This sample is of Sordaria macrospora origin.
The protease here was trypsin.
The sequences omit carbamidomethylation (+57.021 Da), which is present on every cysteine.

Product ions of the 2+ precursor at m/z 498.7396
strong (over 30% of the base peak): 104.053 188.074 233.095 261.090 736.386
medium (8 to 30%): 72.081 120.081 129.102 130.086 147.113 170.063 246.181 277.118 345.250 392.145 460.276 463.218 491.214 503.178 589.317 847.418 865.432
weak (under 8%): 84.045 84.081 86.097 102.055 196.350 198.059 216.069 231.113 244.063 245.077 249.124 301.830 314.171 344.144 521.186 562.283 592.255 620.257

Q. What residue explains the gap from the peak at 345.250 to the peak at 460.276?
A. Here the gap is 115.026, a match for aspartate (D) with its residue mass of 115.027.

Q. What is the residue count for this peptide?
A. Length: 8 residues.

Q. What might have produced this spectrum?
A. MEFEDVVK
ID confidence: confident
Next best: nothing close

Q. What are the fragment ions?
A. 72.081 is V immonium, 84.045 is E-H2O immonium, 84.081 is K-NH3 immonium, 102.055 is E immonium, 104.053 is M immonium, 120.081 is F immonium, 129.102 is y1-H2O, 130.086 is y1-NH3, 147.113 is y1, 233.095 is a2, 245.077 is int(ED), 246.181 is y2, 249.124 is int(EF-CO), 261.090 is b2, 277.118 is int(EF), 314.171 is int(DVV), 344.144 is int(EDV), 345.250 is y3, 392.145 is int(FED), 460.276 is y4, 491.214 is int(FEDV), 521.186 is int(EFED), 589.317 is y5, 736.386 is y6, 847.418 is y7-H2O, 865.432 is y7

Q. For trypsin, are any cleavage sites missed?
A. No site was missed.

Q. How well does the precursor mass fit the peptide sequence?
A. The expected m/z is 498.7390, making the error +1.3 ppm.

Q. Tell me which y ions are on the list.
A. y1, y2, y3, y4, y5, y6 and y7.

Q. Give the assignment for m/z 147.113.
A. That's y1 at m/z 147.113, in other words the last residue (K), charge 1+.